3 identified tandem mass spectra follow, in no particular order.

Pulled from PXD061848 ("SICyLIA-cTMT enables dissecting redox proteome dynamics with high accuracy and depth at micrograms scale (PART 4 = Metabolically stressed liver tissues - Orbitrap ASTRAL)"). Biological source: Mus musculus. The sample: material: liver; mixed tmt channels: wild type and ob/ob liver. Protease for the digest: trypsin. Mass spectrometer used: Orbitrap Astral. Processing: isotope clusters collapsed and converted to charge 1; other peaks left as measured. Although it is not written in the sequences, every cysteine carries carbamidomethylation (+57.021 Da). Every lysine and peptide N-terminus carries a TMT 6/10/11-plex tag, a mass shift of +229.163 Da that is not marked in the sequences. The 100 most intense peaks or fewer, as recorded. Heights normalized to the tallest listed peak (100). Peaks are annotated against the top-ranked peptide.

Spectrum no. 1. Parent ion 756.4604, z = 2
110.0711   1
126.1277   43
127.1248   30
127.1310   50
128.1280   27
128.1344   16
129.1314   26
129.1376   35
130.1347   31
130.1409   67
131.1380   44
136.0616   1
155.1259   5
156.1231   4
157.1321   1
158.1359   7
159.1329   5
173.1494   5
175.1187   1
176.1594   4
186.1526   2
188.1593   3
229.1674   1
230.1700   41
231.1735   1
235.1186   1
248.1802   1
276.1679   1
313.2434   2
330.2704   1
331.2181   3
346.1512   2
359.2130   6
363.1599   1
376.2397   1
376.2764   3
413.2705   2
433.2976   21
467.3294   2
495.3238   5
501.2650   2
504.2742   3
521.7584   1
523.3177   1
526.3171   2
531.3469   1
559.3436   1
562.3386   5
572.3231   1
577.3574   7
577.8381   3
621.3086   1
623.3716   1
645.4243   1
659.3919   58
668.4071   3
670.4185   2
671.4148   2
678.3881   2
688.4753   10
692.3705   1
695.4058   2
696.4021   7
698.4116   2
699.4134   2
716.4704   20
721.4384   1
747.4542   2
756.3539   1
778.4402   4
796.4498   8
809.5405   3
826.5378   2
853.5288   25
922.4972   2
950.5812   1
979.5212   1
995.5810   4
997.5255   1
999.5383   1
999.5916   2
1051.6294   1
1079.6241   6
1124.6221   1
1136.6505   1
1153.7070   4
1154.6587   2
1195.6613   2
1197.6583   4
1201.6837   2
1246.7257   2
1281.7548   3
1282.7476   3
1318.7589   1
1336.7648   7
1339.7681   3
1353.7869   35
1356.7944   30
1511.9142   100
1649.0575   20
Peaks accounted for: 110.0711 [imm(H)], 126.1277 [reporter], 127.1248 [reporter], 127.1310 [reporter], 128.1280 [reporter], 128.1344 [reporter], 129.1314 [reporter], 129.1376 [reporter], 130.1347 [reporter], 130.1409 [reporter], 131.1380 [reporter], 230.1700 [intact tag], 231.1735 [intact tag isotope], 331.2181 [a1+], 359.2130 [b1+], 376.2764 [y1+], 433.2976 [y2+], 562.3386 [y3+], 577.3574 [y6++], 659.3919 [y4+], 688.4753 [a2+], 716.4704 [b2+], 747.4542 [parent-H2O++], 778.4402 [y5-H2O+], 796.4498 [y5+], 853.5288 [b3+], 950.5812 [b4+], 1051.6294 [a5+], 1079.6241 [b5+], 1136.6505 [b6+], 1153.7070 [y6+], 1511.9142 [parent+]
Assignment: EKHPEGK
Confidence: 99%
Modifications: only the fixed ones | Error: -0.9 ppm | Organism: Mus musculus | Residues whose order the peaks leave open: none

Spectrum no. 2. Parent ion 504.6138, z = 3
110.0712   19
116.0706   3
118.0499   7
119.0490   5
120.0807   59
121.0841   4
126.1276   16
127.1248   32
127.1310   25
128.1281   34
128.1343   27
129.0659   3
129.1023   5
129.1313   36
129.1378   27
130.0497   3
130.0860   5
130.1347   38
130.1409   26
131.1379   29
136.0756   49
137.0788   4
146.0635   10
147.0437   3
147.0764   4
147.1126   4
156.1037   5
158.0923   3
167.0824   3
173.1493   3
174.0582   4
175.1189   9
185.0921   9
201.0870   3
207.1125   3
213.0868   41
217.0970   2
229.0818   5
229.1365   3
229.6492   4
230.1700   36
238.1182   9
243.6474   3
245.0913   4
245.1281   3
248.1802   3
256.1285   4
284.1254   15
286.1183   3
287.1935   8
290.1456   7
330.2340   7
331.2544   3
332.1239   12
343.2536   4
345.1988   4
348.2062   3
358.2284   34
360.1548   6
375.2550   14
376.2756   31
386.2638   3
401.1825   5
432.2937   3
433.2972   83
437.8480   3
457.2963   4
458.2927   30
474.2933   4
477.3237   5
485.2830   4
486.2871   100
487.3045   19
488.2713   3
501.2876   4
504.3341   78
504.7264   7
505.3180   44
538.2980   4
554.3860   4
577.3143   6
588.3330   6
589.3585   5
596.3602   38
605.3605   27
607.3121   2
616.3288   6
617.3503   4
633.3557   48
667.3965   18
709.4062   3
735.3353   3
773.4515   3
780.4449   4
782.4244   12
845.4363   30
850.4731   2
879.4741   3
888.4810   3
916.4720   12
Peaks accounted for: 120.0807 [imm(F)], 121.0841 [imm(F) isotope], 126.1276 [reporter], 127.1248 [reporter], 127.1310 [reporter], 128.1281 [reporter], 128.1343 [reporter], 129.1313 [reporter], 129.1378 [reporter], 130.1347 [reporter], 130.1409 [reporter], 131.1379 [reporter], 136.0756 [imm(Y)], 137.0788 [imm(Y) isotope], 185.0921 [internal-PD-CO], 213.0868 [internal-PD], 230.1700 [intact tag], 245.1281 [internal-FP], 284.1254 [internal-PDA], 287.1935 [b1+], 330.2340 [a2+], 358.2284 [b2+], 360.1548 [internal-FPD], 376.2756 [y1+], 433.2972 [y2+], 458.2927 [a3+], 486.2871 [b3+], 596.3602 [y3+], 605.3605 [a4+], 616.3288 [b4-NH3+], 633.3557 [b4+], 667.3965 [y4+], 782.4244 [y5+], 845.4363 [b6+], 879.4741 [y6+], 888.4810 [a7+], 916.4720 [b7+]
Assignment: GAQFPDAYGK
Confidence: 99%
Modifications: only the fixed ones | Error: +0.7 ppm | Organism: Mus musculus | Residues whose order the peaks leave open: none

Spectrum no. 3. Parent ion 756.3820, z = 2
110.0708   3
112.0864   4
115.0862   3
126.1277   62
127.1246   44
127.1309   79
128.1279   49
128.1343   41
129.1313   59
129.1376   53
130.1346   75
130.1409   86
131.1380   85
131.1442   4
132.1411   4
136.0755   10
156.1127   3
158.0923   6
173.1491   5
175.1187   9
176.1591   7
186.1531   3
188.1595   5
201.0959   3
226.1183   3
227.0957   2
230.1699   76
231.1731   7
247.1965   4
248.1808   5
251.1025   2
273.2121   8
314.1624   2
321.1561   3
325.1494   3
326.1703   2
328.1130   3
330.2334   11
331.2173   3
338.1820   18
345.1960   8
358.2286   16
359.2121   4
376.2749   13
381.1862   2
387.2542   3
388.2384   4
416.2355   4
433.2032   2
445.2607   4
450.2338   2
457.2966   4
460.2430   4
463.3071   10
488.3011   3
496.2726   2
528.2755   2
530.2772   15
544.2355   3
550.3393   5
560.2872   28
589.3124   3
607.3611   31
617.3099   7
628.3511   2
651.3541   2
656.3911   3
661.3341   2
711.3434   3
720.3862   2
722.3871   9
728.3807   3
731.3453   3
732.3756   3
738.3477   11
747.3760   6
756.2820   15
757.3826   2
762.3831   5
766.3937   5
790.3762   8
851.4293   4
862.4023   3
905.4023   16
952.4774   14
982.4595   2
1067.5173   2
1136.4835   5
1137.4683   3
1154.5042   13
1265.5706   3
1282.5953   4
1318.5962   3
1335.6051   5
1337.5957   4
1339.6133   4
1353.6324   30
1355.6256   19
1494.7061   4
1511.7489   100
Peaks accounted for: 126.1277 [reporter], 127.1246 [reporter], 127.1309 [reporter], 128.1279 [reporter], 128.1343 [reporter], 129.1313 [reporter], 129.1376 [reporter], 130.1346 [reporter], 130.1409 [reporter], 131.1380 [reporter], 131.1442 [reporter], 132.1411 [reporter isotope], 230.1699 [intact tag], 231.1731 [intact tag isotope], 330.2334 [a1+], 358.2286 [b1+], 376.2749 [y1+], 445.2607 [b2+], 463.3071 [y2+], 550.3393 [y3+], 560.2872 [b3+], 607.3611 [y4+], 661.3341 [b4+], 722.3871 [y5+], 747.3760 [parent-H2O++], 762.3831 [a5+], 790.3762 [b5+], 851.4293 [y6+], 905.4023 [b6+], 952.4774 [y7+], 1136.4835 [b9+], 1511.7489 [parent+]
Assignment: QSDTEDGSSK
Confidence: 99%
Modifications: only the fixed ones | Error: -1.5 ppm | Organism: Mus musculus | Residues whose order the peaks leave open: none